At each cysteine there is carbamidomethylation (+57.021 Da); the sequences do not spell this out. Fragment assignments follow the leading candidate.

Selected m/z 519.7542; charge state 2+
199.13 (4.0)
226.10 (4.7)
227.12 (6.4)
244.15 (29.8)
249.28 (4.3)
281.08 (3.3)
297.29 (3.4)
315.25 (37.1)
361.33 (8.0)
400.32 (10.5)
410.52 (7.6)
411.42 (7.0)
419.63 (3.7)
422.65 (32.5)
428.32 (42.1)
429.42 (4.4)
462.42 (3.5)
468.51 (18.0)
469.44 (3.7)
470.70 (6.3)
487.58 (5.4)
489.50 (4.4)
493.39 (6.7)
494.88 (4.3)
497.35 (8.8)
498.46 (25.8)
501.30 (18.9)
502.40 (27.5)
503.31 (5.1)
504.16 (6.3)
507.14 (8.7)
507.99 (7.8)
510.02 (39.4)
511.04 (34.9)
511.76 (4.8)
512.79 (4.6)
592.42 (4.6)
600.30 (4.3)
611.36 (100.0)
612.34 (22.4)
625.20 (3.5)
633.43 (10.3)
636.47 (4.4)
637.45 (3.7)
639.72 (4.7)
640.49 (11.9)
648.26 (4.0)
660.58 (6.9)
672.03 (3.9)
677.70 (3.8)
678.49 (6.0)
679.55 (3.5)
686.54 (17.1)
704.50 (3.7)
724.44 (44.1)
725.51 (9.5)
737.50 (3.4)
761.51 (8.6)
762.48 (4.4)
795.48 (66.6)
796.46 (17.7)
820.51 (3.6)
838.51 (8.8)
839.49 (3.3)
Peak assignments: [(226.10, "b2-H2O"), (227.12, "b2-NH3"), (244.15, "b2"), (315.25, "b3"), (361.33, "y2"), (400.32, "a4"), (428.32, "b4"), (429.42, "b4 isotope"), (497.35, "b5-H2O"), (611.36, "y4"), (612.34, "y4 isotope"), (678.49, "b6"), (679.55, "b6 isotope"), (724.44, "y5"), (725.51, "y5 isotope"), (795.48, "y6"), (796.46, "y6 isotope")]
Best hit: DQAISYWR
ID confidence: 99%
Could also be: none
PTMs: none; Elemental formula: C47H67N13O14; Error: +0.8 ppm; Share of listed intensity explained: 50%; Bonds covered: 4 of 7

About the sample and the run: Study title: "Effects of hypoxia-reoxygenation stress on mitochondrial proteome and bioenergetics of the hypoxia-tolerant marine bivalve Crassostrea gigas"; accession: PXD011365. The sample under study is from Magallana gigas. Sample conditions: material: gill mitochondria; extract: phosphoprotein-enriched mitochondrial proteins. The digestion used trypsin. The fragmentation method was CID. Fragment m/z values are accurate only to about 0.5.